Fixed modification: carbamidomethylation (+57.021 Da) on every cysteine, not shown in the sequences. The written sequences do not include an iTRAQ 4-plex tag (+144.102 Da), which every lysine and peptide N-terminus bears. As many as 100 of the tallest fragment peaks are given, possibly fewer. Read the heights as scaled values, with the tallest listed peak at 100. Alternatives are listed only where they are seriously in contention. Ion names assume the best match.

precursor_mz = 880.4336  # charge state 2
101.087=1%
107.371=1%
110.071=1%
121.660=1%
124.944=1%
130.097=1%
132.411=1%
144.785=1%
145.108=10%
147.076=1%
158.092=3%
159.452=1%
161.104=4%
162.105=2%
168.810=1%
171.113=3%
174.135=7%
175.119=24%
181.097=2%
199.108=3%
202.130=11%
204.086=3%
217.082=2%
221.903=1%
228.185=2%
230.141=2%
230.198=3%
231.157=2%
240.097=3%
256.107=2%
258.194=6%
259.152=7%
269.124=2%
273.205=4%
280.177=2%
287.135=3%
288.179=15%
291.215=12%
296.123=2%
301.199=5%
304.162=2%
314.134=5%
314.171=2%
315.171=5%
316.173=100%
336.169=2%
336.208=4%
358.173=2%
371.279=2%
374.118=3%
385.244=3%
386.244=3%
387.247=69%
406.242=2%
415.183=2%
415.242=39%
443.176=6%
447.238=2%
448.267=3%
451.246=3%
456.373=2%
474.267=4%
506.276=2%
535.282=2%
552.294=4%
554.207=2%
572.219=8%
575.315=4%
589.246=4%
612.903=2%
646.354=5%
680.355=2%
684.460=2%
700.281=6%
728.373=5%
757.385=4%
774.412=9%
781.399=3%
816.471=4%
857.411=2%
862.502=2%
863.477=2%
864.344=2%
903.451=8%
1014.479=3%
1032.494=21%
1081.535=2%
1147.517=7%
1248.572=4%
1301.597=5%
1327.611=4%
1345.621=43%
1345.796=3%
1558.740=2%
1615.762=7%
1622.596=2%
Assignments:
| m/z | ion |
|---|---|
| 175.119 | y1 +R |
| 304.162 | y2 +E |
| 474.267 | y4 +GL |
| 575.315 | y5 +T |
| 646.354 | y6 +A |
| 774.412 | y7 +Q |
| 903.451 | y8 +E |
| 1032.494 | y9 +E |
| 1147.517 | y10 +D |
| 1248.572 | y11 +T |
| 1345.621 | y12 +P |
| 1558.740 | y15 +GGV |
| 202.130 | b1 +G |
| 259.152 | b2 +G |
| 316.173 | b3 +G |
| 415.242 | b4 +V |
| 728.373 | b7 +PTD |
| 857.411 | b8 +E |
| 158.092 | y1-NH3 |
| 287.135 | y2-NH3 |
| 757.385 | y7-NH3 |
| 1014.479 | y9-H2O |
| 1327.611 | y12-H2O |
| 174.135 | a1 |
| 231.157 | a2 |
| 288.179 | a3 |
| 387.247 | a4 |
| 171.113 | internal GL |
| 181.097 | internal PT-H2O |
| 199.108 | internal PT |
| 217.082 | internal TD |
| 296.123 | internal PTD-H2O |
| 314.134 | internal PTD |
| 358.173 | internal QATG |
| 374.118 | internal DEE |
| 443.176 | internal PTDE |
| 572.219 | internal PTDEE |
| 700.281 | internal PTDEEQ |
| 145.108 | tag ion |
Interpretation: GGGVPTDEEQATGLER
Probability: 99%
Modifications: only the fixed ones | Calculated monoisotopic mass: 1758.8506 Da | Precursor error: +1.2 ppm | Measured neutral mass: 1758.853 Da | Termini: one end was not made by the enzyme | Order not fixed by the main ion series: G13-L14

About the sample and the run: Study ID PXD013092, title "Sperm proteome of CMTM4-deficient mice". The specimen is from Mus musculus. Conditions of this sample: material: sperm; itraq mix: Cmtm4 knockout and wild type. Protein digestion was performed with trypsin. Analysis was carried out on Q Exactive.